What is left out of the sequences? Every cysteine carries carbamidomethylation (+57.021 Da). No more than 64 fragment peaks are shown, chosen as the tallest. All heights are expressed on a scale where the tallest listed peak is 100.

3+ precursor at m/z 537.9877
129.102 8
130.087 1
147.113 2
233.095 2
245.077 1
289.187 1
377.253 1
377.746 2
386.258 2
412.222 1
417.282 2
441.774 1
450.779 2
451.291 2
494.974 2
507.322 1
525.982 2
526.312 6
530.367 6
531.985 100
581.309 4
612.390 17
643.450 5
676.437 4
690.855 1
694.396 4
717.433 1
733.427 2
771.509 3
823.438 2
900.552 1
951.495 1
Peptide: EMKPLLEQLLKAAK [99%]
Modifications: none; Calculated monoisotopic mass: 1610.9429 Da; Explained intensity: 93%; Measured neutral mass: 1610.941 Da; Order not fixed by the main ion series: P4-L5
Matched peaks:
m/z 147.113: y1
m/z 289.187: y3
m/z 417.282: y4
m/z 530.367: y5
m/z 643.450: y6
m/z 771.509: y7
m/z 386.258: y7^2
m/z 900.552: y8
m/z 450.779: y8^2
m/z 507.322: y9^2
m/z 612.390: y11^2
m/z 676.437: y12^2
m/z 451.291: y12^3
m/z 494.974: y13^3
m/z 733.427: b13^2
m/z 129.102: y1-H2O
m/z 130.087: y1-NH3
m/z 377.746: y7-NH3^2
m/z 441.774: y8-H2O^2
m/z 581.309: b5-H2O
m/z 694.396: b6-H2O
m/z 823.438: b7-H2O
m/z 412.222: b7-H2O^2
m/z 951.495: b8-H2O
m/z 233.095: a2
m/z 531.985: prec-H2O^3

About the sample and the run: Conditions of this sample: run type: standard. These are HCD spectra. The sample consists of synthetic peptides.